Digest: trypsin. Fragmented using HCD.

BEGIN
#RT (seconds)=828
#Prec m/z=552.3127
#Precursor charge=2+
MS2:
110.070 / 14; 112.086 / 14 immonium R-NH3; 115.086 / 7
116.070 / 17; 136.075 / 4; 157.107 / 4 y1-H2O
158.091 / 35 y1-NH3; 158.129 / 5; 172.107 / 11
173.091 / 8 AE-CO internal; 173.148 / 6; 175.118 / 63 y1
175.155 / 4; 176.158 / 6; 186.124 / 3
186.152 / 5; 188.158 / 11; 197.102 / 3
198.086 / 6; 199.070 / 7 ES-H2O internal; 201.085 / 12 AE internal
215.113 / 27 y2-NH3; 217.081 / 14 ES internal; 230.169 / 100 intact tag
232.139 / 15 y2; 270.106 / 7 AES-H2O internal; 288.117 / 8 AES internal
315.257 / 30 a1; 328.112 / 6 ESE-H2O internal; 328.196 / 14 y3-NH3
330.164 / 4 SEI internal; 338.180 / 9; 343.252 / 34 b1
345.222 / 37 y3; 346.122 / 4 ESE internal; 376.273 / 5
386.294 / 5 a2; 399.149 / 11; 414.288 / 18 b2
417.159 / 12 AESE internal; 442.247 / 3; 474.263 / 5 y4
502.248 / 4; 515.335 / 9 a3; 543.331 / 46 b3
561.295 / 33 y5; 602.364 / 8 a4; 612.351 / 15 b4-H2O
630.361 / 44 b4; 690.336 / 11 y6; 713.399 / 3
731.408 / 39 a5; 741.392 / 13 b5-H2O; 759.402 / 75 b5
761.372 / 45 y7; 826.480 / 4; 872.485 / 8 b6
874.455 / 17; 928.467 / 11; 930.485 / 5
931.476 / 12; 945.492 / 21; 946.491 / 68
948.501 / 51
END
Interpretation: [+229.1629]-IAESEIGR 0.99
Mods: a TMT 6/10/11-plex tag on the N-terminus
Elemental formula: C44[13C]4H83N12[15N]O16
Calculated mass: 1102.6185 Da
Intensity explained: 72%
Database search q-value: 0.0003
Observed mass: 1102.611 Da